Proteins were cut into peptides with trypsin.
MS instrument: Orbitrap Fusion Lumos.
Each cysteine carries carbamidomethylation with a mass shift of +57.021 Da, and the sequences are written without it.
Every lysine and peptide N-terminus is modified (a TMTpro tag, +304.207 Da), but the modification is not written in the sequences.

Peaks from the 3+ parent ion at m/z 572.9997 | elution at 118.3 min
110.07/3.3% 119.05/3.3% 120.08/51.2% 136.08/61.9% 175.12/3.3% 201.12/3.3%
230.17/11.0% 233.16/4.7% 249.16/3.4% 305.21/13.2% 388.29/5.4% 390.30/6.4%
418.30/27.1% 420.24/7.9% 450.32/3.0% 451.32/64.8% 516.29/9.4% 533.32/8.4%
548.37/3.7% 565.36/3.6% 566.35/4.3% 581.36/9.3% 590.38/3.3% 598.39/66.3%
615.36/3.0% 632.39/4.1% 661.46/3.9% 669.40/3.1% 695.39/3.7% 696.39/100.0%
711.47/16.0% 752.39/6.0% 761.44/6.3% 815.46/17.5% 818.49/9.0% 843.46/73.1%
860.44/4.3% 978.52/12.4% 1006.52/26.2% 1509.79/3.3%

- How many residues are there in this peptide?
  8 amino acid residues.

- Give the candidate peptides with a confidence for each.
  {"LYDFYLFK": "very strong, 99%"}

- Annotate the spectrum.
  {"Imm-F": 120.08, "Imm-Y": 136.08, "cleaved tag": 305.21, "a1": 390.30, "b1": 418.30, "y1": 451.32, "b2": 581.36, "y2": 598.39, "b3": 696.39, "y3": 711.47, "a4": 815.46, "b4": 843.46, "a5": 978.52, "b5": 1006.52}

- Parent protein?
  Transcriptional regulator QRICH1 (Qrich1, Q3UA37), residues 706 to 713.